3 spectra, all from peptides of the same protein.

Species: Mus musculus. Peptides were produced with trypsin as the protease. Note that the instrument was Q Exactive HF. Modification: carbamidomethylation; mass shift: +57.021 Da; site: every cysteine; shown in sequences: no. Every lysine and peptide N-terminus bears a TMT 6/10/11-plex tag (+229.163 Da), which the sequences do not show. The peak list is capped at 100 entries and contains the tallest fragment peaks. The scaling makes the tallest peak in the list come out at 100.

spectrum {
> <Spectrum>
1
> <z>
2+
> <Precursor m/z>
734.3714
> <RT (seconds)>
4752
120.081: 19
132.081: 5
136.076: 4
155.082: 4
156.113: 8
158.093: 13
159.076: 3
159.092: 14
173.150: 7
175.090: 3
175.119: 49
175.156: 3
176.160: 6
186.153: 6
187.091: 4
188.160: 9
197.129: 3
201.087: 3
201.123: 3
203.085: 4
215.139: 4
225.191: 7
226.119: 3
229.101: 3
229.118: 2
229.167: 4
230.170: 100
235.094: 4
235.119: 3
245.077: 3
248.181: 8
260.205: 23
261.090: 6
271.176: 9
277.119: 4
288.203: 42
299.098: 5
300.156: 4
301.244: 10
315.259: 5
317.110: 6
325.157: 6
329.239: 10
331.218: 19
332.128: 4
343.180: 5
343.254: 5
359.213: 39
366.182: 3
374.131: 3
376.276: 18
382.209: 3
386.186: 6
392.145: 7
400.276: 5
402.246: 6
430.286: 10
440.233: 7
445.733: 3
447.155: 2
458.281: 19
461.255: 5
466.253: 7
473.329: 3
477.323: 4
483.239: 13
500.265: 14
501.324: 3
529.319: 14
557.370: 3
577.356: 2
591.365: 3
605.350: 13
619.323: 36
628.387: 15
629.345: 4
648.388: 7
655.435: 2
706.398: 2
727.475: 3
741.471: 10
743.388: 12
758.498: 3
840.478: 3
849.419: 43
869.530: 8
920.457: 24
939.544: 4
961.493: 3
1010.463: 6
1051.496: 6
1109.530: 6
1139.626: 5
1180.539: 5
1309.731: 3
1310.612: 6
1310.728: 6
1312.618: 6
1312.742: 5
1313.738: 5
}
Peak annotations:
ion	m/z
imm(F)	120.081
y1-NH3	158.093
y1	175.119
intact tag	230.170
y2-NH3	271.176
y2	288.203
a1	331.218
internal AME	332.128
b1	359.213
internal FED	392.145
a2	430.286
internal EDAM	447.155
b2	458.281
a3	577.356
b3	605.350
y5	619.323
b5	849.419
b6	920.457
y8	1010.463
b7	1051.496
y9	1109.530
b8	1180.539
Assignment: EVFEDAMEIR (confidence 99%)

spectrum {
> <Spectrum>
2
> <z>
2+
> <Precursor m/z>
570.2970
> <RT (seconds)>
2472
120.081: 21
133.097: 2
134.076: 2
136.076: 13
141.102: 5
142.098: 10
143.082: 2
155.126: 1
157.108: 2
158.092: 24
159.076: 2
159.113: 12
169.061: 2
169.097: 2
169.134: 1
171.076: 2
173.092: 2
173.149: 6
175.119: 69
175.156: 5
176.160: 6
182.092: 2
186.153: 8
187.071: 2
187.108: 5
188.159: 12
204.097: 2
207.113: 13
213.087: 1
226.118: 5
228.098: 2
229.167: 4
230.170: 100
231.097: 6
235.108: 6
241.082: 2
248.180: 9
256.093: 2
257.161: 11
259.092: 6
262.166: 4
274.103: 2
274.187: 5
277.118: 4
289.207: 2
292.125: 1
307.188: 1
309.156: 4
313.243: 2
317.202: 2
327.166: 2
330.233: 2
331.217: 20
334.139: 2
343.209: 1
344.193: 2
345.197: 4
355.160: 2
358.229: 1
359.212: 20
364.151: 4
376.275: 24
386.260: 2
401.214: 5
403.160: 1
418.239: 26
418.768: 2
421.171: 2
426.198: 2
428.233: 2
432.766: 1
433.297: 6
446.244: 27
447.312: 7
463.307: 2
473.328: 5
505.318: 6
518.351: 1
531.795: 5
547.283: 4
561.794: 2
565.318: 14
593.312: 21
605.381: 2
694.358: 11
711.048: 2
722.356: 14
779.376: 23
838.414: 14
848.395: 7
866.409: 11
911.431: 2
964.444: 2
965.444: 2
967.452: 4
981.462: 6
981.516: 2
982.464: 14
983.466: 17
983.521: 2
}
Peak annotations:
ion	m/z
imm(F)	120.081
y1-H2O	157.108
y1-NH3	158.092
internal EG-CO	159.076
internal SV-CO	159.113
internal EG-H2O	169.061
internal SV-H2O	169.097
y1	175.119
internal EG	187.071
internal SV	187.108
internal SF-CO	207.113
intact tag	230.170
internal SF	235.108
internal EGS-H2O	256.093
y2-NH3	257.161
internal EGS	274.103
y2	274.187
internal FE	277.118
a1	331.217
internal FEG	334.139
y3-H2O	343.209
y3-NH3	344.193
b1	359.212
internal SFE	364.151
y4-NH3	401.214
y4	418.239
internal SFEG	421.171
b2-H2O	428.233
b2	446.244
y5	547.283
a3	565.318
b3	593.312
y6	694.358
b4	722.356
b5	779.376
a6	838.414
b6-H2O	848.395
b6	866.409
Assignment: ESFEGSVR (confidence 99%)

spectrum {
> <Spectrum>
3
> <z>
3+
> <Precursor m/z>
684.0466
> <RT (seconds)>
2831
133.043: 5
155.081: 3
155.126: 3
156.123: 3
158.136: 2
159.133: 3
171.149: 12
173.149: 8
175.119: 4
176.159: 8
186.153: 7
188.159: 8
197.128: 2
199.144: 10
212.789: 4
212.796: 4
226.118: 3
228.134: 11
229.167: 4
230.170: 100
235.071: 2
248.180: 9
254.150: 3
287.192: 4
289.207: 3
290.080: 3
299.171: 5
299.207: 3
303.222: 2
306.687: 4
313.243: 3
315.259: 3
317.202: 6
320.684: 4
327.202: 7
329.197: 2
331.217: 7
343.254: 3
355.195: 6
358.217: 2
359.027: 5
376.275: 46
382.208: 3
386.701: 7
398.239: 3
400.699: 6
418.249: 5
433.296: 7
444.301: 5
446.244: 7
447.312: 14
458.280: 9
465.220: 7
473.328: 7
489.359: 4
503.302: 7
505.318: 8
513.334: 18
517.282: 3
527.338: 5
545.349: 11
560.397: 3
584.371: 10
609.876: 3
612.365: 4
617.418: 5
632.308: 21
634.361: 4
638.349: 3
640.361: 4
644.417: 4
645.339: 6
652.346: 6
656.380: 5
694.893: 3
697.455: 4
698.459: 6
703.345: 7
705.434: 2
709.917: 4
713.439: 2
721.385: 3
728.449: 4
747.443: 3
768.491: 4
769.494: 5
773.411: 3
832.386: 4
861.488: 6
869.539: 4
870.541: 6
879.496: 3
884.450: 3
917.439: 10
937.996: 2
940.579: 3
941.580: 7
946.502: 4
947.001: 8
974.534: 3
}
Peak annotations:
ion	m/z
intact tag	230.170
a1	289.207
b1	317.202
y1	376.275
a2	418.249
b2	446.244
y2	505.318
b3	517.282
y6++	609.876
b4	632.308
y3	634.361
b8++	652.346
b5	703.345
y8++	709.917
y4	747.443
b10++	773.411
b6	832.386
y5	861.488
Assignment: SEADAEKNLEEK (confidence 99%)

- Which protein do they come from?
  Nucleolin (Ncl, P09405).

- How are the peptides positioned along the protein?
  EVFEDAMEIR (413-422), SEADAEKNLEEK (440-451), ESFEGSVR (587-594).

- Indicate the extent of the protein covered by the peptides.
  Residues covered: 30; residues in the protein: 707; coverage: 4%.